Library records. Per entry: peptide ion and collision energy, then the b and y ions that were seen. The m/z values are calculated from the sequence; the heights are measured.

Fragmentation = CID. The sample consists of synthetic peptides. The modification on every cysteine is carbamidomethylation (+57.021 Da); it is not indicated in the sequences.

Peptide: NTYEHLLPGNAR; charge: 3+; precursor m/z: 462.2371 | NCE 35
175.119 3.0 y1,
216.098 6.0 b2,
257.640 54.0 y5++,
314.182 4.0 y6++,
360.199 2.0 y3,
370.724 11.0 y7++,
379.161 5.0 b3,
417.220 8.0 y4,
436.219 35.0 b7++,
439.254 3.0 y8++,
484.745 3.0 b8++,
503.775 11.0 y9++,
508.204 2.0 b4,
513.256 1.0 b9++,
514.273 100.0 y5,
570.278 2.0 b10++,
585.307 33.0 y10++,
605.796 1.0 b11++,
627.357 6.0 y6,
635.831 5.0 y11++,
740.441 4.0 y7,
758.347 5.0 b6,
871.431 9.0 b7

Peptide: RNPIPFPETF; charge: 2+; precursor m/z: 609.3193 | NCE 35
267.134 12.0 y2,
271.151 2.0 b2,
411.735 2.0 b7++,
476.256 5.0 b8++,
481.288 100.0 b4,
493.229 62.0 y4,
526.780 75.0 b9++,
578.341 5.0 b5,
640.298 3.0 y5,
725.409 73.0 b6,
737.350 81.0 y6,
947.487 2.0 y8,
951.505 22.0 b8,
1052.552 10.0 b9

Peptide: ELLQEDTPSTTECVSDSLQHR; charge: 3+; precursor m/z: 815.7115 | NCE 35
243.134 2.0 b2,
356.218 3.0 b3,
440.236 2.0 y3,
484.277 3.0 b4,
551.259 1.0 y9++,
613.319 4.0 b5,
615.780 1.0 y10++,
640.353 5.0 y5,
666.304 2.0 y11++,
716.828 2.0 y12++,
728.346 3.0 b6,
760.344 2.0 y13++,
808.870 29.0 y14++,
829.394 3.0 b7,
842.411 3.0 y7,
859.394 36.0 y15++,
916.908 80.0 y16++,
981.429 100.0 y17++,
1045.458 38.0 y18++,
1101.511 1.0 y9,
1102.000 15.0 y19++

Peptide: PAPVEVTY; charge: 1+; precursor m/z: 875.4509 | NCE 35
266.150 1.0 b3,
283.129 2.0 y2,
365.218 16.0 b4,
494.261 37.0 b5,
511.240 3.0 y4,
593.329 85.0 b6,
694.377 49.0 b7,
707.361 100.0 y6,
778.398 4.0 y7